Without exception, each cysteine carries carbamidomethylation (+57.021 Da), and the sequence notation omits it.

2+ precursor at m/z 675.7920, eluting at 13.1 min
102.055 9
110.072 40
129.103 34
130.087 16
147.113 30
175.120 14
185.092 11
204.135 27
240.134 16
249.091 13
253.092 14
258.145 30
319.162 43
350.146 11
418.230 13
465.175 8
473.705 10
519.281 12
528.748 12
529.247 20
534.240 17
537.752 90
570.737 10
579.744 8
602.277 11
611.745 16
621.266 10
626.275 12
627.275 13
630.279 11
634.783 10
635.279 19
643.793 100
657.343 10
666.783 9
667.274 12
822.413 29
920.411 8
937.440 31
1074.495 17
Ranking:
* M(+15.99)EHDFRENEK (prob. 99%)
Mods: oxidation on M1
Error: +1.8 ppm
Matched intensity: 63%
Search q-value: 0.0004
Protein match: Myosin-11 (nmy-1, Q20641)
Residues: 870-879
Protein's organism: Caenorhabditis elegans
Fragment matches: 643.793 -> prec-CH4SO²⁺; 537.752 -> y8²⁺; 110.072 -> imm(H); 129.103 -> y1-H2O; 937.440 -> y7; 147.113 -> y1; 258.145 -> y2-H2O; 822.413 -> y6; 1074.495 -> y8; 130.087 -> y1-NH3; 253.092 -> internal HD; 249.091 -> a2; 528.748 -> y8-H2O²⁺; 667.274 -> prec-NH3²⁺; 350.146 -> b3-CH4SO; 602.277 -> y9²⁺; 102.055 -> imm(E); 666.783 -> prec-H2O²⁺; 465.175 -> b4-CH4SO; 920.411 -> y7-NH3

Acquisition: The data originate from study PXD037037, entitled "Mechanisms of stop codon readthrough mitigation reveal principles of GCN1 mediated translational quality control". Species in the dataset: Caenorhabditis elegans and Homo sapiens. The protease used was trypsin. Fragment spectra were generated by HCD and measured on Q Exactive HF.